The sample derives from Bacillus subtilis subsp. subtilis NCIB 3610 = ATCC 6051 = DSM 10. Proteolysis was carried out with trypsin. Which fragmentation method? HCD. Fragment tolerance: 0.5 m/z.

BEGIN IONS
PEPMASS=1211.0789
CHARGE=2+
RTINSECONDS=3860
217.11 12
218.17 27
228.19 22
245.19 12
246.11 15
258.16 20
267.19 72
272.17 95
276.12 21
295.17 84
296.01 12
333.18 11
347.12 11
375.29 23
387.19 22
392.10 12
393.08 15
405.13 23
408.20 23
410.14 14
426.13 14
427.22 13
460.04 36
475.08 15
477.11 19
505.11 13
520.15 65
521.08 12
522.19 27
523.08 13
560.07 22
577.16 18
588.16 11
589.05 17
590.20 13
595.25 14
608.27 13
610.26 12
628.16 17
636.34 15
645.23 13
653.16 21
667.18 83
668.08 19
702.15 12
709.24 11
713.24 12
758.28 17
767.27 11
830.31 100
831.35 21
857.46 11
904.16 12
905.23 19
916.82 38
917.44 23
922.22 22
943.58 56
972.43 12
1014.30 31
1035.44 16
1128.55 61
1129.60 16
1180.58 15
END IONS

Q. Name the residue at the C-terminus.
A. K (lysine).

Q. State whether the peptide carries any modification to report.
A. No, none to report.

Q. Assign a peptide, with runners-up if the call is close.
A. FFLNMNDGIIQNALYFDEEK
Posterior probability: 99%
Competing matches: none close

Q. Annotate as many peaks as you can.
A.
830.31	y6
295.17	b2
667.18	y5
267.19	a2
520.15	y4
1128.55	y9
943.58	y7
1014.30	y8
522.19	b4
405.13	y3
408.20	b3
653.16	b5
831.35	y6 isotope
276.12	y2
668.08	y5 isotope
1035.44	b9-NH3
1129.60	y9 isotope
505.11	b4-NH3
521.08	y4 isotope
767.27	b6

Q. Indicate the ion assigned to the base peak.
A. m/z: 830.31 | Ion: y6 | Description: the last 6 residues (YFDEEK), charge 1+